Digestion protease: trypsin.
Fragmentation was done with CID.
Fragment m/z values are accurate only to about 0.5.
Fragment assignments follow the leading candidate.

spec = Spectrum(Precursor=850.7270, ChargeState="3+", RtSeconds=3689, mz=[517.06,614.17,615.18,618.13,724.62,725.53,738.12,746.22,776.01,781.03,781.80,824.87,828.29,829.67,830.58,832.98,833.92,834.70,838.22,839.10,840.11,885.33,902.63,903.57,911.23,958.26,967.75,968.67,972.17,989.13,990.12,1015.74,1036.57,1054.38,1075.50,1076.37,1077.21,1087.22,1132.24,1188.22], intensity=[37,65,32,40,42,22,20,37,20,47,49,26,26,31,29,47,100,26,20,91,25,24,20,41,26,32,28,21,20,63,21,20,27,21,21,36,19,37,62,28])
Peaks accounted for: y4 = 517.06; y5 = 618.13; b13++ = 724.62; y6 = 746.22; b14++ = 781.80; b15++ = 838.22; y15++ = 911.23; b9 = 972.17; y8 = 989.13; y8 isotope = 990.12; y18++ = 1076.37; y19++ or b20++ = 1132.24; b21++ = 1188.22
Call: ATNIDDVDKTMDEINEQTDNLR, probability 99%
Calculated monoisotopic mass: 2549.1551 Da; Cleavages seen: 10 of 21; Measured neutral mass: 2549.159 Da; Residues whose order the peaks leave open: A1-I4, D5-V7, D8-K9, T10-E13, D19-L21